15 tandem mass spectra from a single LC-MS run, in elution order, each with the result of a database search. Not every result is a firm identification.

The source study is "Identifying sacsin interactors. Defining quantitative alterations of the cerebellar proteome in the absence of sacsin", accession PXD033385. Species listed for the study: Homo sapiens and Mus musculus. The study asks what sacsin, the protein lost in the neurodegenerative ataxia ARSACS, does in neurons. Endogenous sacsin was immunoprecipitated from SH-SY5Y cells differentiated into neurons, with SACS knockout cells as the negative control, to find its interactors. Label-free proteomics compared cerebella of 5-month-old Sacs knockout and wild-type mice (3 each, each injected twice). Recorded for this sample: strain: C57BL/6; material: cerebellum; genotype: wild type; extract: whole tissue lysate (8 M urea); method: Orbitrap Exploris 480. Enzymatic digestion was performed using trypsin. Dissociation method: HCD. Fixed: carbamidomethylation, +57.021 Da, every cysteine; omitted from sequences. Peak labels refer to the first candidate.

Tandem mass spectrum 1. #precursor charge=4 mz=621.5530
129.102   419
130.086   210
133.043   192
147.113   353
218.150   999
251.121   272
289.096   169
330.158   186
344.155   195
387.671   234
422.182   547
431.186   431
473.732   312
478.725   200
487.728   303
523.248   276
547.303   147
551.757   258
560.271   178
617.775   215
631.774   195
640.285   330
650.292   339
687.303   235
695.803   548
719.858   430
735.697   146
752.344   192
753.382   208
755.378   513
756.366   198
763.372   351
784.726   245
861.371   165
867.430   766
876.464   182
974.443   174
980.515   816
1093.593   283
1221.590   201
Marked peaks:
y1-H2O 129.102
y1-NH3 130.086
Imm-C(cam) 133.043
y1 147.113
y2 218.150
a2 251.121
internal CQ 289.096
b5 2+ 344.155
b6 2+ 387.671
b7-H2O 2+ 422.182
b7 2+ 431.186
b8-H2O 2+ 478.725
b8 2+ 487.728
b9 2+ 523.248
y9 2+ 547.303
b10 2+ 551.757
b11 2+ 631.774
b5 687.303
b12 2+ 695.803
y12 2+ 719.858
y19 3+ 735.697
b13 2+ 752.344
y6 753.382
y13 2+ 755.378
y20 3+ 784.726
b7 861.371
y7 867.430
b8 974.443
y8 980.515
y9 1093.593
Rank 1: MFDRHSSLAGCQIINYRTDAK 99%
PTMs: only the fixed ones
Mass error: -0.7 ppm
Intensity explained: 80%
Residues the ladder does not order: D3-H5, Y16-D19

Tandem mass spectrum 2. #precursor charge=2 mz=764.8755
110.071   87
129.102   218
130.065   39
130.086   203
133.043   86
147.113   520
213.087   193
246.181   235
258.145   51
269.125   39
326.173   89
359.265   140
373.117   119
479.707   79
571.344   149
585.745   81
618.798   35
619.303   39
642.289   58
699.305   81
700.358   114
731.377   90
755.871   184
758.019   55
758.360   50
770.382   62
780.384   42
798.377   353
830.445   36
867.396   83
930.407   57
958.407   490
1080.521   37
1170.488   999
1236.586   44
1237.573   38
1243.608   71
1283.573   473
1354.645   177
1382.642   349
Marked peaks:
y1-H2O 129.102
y1-NH3 130.086
Imm-C(cam) 133.043
y1 147.113
internal PD 213.087
y2 246.181
b2-NH3 269.125
internal PDL 326.173
y3 359.265
internal CPD 373.117
b7 2+ 479.707
y5 571.344
b9 2+ 585.745
b10 2+ 642.289
b5 699.305
y11 2+ 700.358
y6 731.377
parent-H2O 2+ 755.871
a6 770.382
b6 798.377
y7 830.445
a7 930.407
b7 958.407
b9 1170.488
y10 1243.608
b10 1283.573
a11 1354.645
b11 1382.642
Rank 1: ERYSYVCPDLVK 99%
PTMs: only the fixed ones
Mass error: -1.8 ppm
Intensity explained: 91%
Residues the ladder does not order: Y3-Y5, P8-D9

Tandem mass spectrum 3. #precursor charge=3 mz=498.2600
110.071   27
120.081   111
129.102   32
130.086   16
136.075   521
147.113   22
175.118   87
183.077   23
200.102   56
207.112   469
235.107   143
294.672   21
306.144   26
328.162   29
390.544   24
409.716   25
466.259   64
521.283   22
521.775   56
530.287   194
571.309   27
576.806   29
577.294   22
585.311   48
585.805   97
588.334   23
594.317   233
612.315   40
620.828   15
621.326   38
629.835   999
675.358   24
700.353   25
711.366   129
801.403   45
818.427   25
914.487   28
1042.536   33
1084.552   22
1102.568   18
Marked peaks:
Imm-Y 136.075
y1 175.118
internal AQ 200.102
a2 207.112
b2 235.107
y4 2+ 294.672
b3 306.144
internal AQQ 328.162
y6 2+ 409.716
y7 2+ 466.259
y8-H2O 2+ 521.283
y8-NH3 2+ 521.775
y8 2+ 530.287
y4-NH3 571.309
y9-H2O 2+ 585.311
y9-NH3 2+ 585.805
y4 588.334
y9 2+ 594.317
y10-H2O 2+ 620.828
y10-NH3 2+ 621.326
y10 2+ 629.835
y5-NH3 700.353
y11 2+ 711.366
y6-NH3 801.403
y6 818.427
y7-NH3 914.487
y8-NH3 1042.536
Rank 1: AYAQQLTEWARR 99%
PTMs: none
Mass error: -0.1 ppm
Intensity explained: 89%
Residues the ladder does not order: T7-E8, W9-R11

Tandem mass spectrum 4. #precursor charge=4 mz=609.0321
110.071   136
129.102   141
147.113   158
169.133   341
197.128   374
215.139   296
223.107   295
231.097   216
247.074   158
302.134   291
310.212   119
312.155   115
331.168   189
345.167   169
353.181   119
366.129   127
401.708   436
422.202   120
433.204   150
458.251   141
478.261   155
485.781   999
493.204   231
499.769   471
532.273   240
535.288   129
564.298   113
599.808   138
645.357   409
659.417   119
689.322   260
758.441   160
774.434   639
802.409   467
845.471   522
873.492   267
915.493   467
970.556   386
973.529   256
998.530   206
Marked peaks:
Imm-H 110.071
y1-H2O 129.102
y1 147.113
a2 223.107
b3 366.129
Rank 1: SYDVPPPPM(ox)EPDHPFYSNISK 60%

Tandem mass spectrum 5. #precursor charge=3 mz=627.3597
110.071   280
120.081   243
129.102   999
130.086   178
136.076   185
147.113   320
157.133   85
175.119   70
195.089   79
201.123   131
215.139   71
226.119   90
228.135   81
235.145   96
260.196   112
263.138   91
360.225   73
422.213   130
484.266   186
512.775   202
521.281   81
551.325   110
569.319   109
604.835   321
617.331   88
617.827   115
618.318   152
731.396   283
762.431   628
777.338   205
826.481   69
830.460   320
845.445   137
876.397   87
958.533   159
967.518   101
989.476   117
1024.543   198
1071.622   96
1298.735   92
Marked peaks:
y1-H2O 129.102
y1-NH3 130.086
y1 147.113
a2 201.123
y2 260.196
y6 731.396
y13 2+ 762.431
y14 2+ 826.481
y7 845.445
y8 958.533
y9 1071.622
y11 1298.735
Rank 1: DLKPQNLLINERGELK 99%
PTMs: none
Mass error: +2.4 ppm
Intensity explained: 45%
Residues the ladder does not order: D1-L2, P4-Q5, N6-L7, E11-E14

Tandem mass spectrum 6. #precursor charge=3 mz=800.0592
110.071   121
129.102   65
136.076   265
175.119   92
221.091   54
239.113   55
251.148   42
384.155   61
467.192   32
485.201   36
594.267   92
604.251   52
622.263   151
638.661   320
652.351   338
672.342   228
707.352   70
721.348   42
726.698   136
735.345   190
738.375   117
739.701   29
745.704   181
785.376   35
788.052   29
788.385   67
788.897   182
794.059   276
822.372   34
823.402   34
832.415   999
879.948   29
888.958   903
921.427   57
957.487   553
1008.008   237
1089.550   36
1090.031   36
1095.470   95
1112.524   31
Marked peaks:
Imm-H 110.071
Imm-Y 136.076
y1 175.119
b2 221.091
internal TH 239.113
internal HL 251.148
b3 384.155
b4-H2O 467.192
b4 485.201
a5 594.267
b5-H2O 604.251
b5 622.263
y12 2+ 652.351
y19 3+ 672.342
a6 707.352
y7 721.348
y20 3+ 726.698
b6 735.345
y14 2+ 738.375
y21 3+ 745.704
y15 2+ 788.897
parent-H2O 3+ 794.059
b7 822.372
y16-H2O 2+ 823.402
y16 2+ 832.415
b16-H2O 2+ 879.948
b16 2+ 888.958
y9 921.427
y18 2+ 957.487
y19 2+ 1008.008
y20 2+ 1089.550
b10 1095.470
b21 2+ 1112.524
Rank 1: YGYTHLSTGDLLRAEVSSGSER 99%
PTMs: none
Mass error: -0.1 ppm
Intensity explained: 91%
Residues the ladder does not order: G9-D10, L11-R13, A14-E15, S17-E21

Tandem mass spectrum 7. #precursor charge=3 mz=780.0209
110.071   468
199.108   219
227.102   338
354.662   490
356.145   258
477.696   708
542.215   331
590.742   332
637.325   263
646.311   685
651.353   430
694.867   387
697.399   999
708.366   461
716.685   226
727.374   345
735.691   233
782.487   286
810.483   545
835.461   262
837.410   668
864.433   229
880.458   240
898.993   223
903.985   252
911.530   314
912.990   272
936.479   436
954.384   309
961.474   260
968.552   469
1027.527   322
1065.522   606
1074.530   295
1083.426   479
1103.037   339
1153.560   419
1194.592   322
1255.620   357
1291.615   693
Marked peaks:
Imm-H 110.071
b6 2+ 354.662
b8 2+ 477.696
b9 2+ 542.215
b10 2+ 590.742
y5 651.353
y7 880.458
b8 954.384
y8 1027.527
b9 1083.426
y10 1255.620
Rank 1: RNGHNEMDEPMFTQPLMYK 90%
PTMs: none
Mass error: +2.9 ppm
Intensity explained: 28%
Residues the ladder does not order: R1-E6, M7-D8, T13-Q14, P15-K19
Probably mixed in: RLLEQGITGPEGHVLSHPEEVEAEAVYR (4+, m/z 779.65): y5 637.325, b6 697.399, y6 708.366, b7 810.483, y7 837.410, b8 911.530, y8 936.479, b9 968.552, y9 1065.522, y11 1291.615

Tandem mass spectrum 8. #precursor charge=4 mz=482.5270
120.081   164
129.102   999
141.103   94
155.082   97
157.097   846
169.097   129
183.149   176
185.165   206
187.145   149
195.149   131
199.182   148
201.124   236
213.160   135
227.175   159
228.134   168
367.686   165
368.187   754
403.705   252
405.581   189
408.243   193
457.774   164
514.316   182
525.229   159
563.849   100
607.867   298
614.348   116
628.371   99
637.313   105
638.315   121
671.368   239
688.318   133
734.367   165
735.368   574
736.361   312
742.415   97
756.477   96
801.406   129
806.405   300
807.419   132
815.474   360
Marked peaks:
y1-H2O 129.102
y8 2+ 408.243
y9 2+ 457.774
y10 2+ 514.316
y11 2+ 563.849
b6 688.318
y14 2+ 742.415
b7 801.406
y8 815.474
Rank 1: KSDIDEIVLVGGSTRIPK 90%
PTMs: none
Mass error: +0.2 ppm
Intensity explained: 25%
Residues the ladder does not order: K1-I4, D5-E6, G11-K18

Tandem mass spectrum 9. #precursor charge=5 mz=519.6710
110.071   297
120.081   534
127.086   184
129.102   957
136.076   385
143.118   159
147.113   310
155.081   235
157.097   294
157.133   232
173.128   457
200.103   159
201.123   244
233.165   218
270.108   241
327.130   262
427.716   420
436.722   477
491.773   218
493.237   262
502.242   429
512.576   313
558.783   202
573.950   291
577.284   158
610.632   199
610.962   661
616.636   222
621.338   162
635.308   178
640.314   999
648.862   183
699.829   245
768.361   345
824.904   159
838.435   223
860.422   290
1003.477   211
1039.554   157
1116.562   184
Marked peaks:
Imm-H 110.071
y1-H2O 129.102
Imm-Y 136.076
y1 147.113
internal PGD 270.108
internal PGDG 327.130
b8-H2O 2+ 427.716
b8 2+ 436.722
y8 2+ 491.773
b9-H2O 2+ 493.237
b9 2+ 502.242
b10 2+ 558.783
b9 1003.477
y9 1039.554
b10 1116.562
Rank 1: YGGRHTVTMIPGDGIGPELM(ox)LHVK 90%
PTMs: oxidation on M20
Mass error: +1.6 ppm
Intensity explained: 41%
Residues the ladder does not order: Y1-T8, P11-I15, P17-V23

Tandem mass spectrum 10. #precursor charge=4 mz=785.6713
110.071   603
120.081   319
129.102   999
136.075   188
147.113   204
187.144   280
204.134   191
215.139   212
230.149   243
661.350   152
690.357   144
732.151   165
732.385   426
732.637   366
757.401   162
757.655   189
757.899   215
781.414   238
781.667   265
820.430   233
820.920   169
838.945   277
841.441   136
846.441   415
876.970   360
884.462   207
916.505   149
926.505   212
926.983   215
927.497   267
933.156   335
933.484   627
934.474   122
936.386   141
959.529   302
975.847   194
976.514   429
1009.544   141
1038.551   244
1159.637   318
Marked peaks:
Imm-H 110.071
Imm-F 120.081
y1-H2O 129.102
y1 147.113
a2 187.144
y2 204.134
b2 215.139
internal TK 230.149
y27 4+ 757.401
y27 4+ M+1 757.655
y27 4+ M+2 757.899
parent-NH3 4+ 781.414
parent-NH3 4+ M+1 781.667
y15 2+ 820.430
y8 846.441
y16 2+ 876.970
y17 2+ 926.505
b16 2+ 926.983
y25 3+ 933.156
b8-H2O 933.484
b8-NH3 934.474
y9 959.529
y26 3+ 975.847
y19 2+ 1038.551
y11 1159.637
Rank 1: ITKFENAFLSHVISQHQSLLGNIRSDGK 90%
PTMs: none
Mass error: -0.4 ppm
Intensity explained: 70%
Residues the ladder does not order: F4-L9, S10-H11, S14-H16, S18-L19, G21-D26

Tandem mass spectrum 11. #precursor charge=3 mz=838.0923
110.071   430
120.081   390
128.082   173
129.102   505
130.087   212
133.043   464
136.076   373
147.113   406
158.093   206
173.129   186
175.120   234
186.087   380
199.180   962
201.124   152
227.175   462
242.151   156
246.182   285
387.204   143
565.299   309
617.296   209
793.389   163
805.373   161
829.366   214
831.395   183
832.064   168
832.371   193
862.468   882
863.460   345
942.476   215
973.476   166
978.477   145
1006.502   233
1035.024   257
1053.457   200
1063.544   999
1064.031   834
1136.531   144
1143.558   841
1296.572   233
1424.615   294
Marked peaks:
Imm-F 120.081
y1-H2O 129.102
y1-NH3 130.087
Imm-C(cam) 133.043
Imm-Y 136.076
y1 147.113
internal TV-CO 173.129
internal GGA 186.087
a2 199.180
internal TV 201.124
b2 227.175
internal IQ 242.151
y2 246.182
b3 387.204
y5 565.299
internal PTVFGD 617.296
y8 862.468
y17 2+ 942.476
y19 2+ 1006.502
y20 2+ 1035.024
y21 2+ 1063.544
y22 2+ 1143.558
Rank 1: LLCGGGAAADRGYFIQPTVFGDVK 90%
PTMs: only the fixed ones
Mass error: -1.2 ppm
Intensity explained: 67%
Residues the ladder does not order: G6-A7, A8-Q16, P17-V19, F20-D22

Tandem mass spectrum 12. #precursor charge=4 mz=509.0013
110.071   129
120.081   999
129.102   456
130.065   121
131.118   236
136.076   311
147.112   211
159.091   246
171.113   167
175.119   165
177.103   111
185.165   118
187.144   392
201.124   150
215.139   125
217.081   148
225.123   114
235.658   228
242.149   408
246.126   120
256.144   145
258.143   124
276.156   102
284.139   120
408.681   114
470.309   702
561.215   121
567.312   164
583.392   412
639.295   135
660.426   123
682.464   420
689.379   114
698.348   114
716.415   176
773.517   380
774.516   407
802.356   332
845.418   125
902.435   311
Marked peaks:
Imm-F 120.081
y1-H2O 129.102
y1 147.112
a2 246.126
y2-H2O 258.143
y2 276.156
y5 639.295
Rank 1: CIKPNDFKFPFTFDEK 60%

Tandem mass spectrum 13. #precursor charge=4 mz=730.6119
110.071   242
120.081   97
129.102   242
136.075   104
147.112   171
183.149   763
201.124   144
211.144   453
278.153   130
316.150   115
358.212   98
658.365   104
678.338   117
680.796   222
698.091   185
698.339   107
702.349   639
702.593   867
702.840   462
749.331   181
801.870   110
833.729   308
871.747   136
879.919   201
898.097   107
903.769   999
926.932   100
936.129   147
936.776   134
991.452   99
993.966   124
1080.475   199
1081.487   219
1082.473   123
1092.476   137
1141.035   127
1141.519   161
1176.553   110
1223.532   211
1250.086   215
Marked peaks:
Imm-H 110.071
Imm-F 120.081
y1-H2O 129.102
y1 147.112
a2 183.149
b2 211.144
y2 278.153
internal PIF 358.212
y11 2+ 680.796
y24 4+ 702.349
y24 4+ M+1 702.593
y24 4+ M+2 702.840
y12 2+ 749.331
y21 3+ 833.729
y23 3+ 903.769
y15 2+ 926.932
y24 3+ 936.129
y16 2+ 991.452
y9 1092.476
y19 2+ 1141.035
y20 2+ 1176.553
y10 1223.532
y21 2+ 1250.086
Rank 1: LPPIFAGNKEELIHHMDEVNDELMK 99%
PTMs: none
Mass error: -4.2 ppm
Intensity explained: 75%
Residues the ladder does not order: P3-I4, G7-K9, E11-I13, D17-L23

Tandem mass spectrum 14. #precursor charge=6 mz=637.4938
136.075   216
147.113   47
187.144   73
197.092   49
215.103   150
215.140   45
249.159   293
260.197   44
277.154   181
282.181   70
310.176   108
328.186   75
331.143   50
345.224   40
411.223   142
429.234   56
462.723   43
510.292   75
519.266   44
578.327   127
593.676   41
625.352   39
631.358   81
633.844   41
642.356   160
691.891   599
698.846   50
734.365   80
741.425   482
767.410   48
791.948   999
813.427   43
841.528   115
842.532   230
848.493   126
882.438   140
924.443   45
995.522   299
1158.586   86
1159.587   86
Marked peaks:
Imm-Y 136.075
y1 147.113
y2 260.197
b8 2+ 462.723
b9 2+ 519.266
y12 2+ 698.846
y13 2+ 734.365
b8 924.443
Rank 1: KHEAIETDIVAYSGRVQAVDAVAAELAAEHYHDIK 60%

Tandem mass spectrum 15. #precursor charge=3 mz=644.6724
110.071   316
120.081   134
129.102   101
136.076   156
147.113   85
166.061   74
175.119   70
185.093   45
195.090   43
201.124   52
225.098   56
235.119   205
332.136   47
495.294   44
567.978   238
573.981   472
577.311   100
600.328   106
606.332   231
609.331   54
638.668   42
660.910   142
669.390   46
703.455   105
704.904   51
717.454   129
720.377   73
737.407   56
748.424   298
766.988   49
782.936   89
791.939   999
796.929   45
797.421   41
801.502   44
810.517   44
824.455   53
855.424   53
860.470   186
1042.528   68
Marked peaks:
Imm-H 110.071
Imm-F 120.081
Imm-Y 136.076
y1 175.119
a2 185.093
internal HS 225.098
internal PH 235.119
b3-H2O 332.136
y15 3+ 573.981
y16 3+ 606.332
parent-H2O 3+ 638.668
y11 2+ 669.390
y12 2+ 704.904
y6-NH3 720.377
y6 737.407
y13 2+ 748.424
y14-H2O 2+ 782.936
y14 2+ 791.939
y15 2+ 860.470
Rank 1: DPHSSAFLNLIGYVSRR 90%
PTMs: none
Mass error: -3.1 ppm
Intensity explained: 68%
Residues the ladder does not order: F7-I11, G12-R16